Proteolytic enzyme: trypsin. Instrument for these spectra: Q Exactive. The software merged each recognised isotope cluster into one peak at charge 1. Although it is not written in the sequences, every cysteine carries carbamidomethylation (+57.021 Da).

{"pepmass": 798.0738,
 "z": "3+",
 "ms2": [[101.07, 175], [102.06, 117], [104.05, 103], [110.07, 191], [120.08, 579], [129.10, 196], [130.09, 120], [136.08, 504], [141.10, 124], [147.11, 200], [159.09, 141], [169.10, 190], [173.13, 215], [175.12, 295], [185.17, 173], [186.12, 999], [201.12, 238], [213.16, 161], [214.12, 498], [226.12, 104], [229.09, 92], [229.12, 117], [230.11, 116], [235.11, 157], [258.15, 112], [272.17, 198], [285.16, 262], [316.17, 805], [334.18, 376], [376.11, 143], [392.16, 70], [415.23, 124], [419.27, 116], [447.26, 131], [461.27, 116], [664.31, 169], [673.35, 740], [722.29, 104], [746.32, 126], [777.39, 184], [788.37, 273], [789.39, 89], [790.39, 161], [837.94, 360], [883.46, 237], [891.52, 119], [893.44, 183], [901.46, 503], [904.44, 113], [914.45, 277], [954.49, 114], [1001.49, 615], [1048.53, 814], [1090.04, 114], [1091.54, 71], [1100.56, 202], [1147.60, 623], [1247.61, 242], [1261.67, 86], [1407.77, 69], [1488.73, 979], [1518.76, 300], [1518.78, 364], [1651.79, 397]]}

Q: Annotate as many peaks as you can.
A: y1 +R (175.12), y6 (664.31), y7 +I (777.39), y8 +H (914.45), y9 +S (1001.49), y10 +V (1100.56), y11 +F (1247.61), y14 +GTL (1518.78), y16^2 +GV (837.94), b2 +NV (214.12), b3 +A (285.16), y17-NH3^2 (893.44), a2 (186.12), internal-AGT (230.11), internal-VGT (258.15), internal-FVS-H2O (316.17), internal-FVS (334.18), internal-LFVS (447.26), Imm-Q (101.07), Imm-E (102.06), Imm-M (104.05), Imm-H (110.07), Imm-F (120.08)

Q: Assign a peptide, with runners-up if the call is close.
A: NVAGTFQGVGTLFVSHISEMAAR
Probability correct: 0.99
Lower-ranked matches: none found

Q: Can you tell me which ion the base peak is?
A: The ion a2 gives the peak at m/z 186.12; it corresponds to the first 2 residues (NV), charge 1+, minus CO.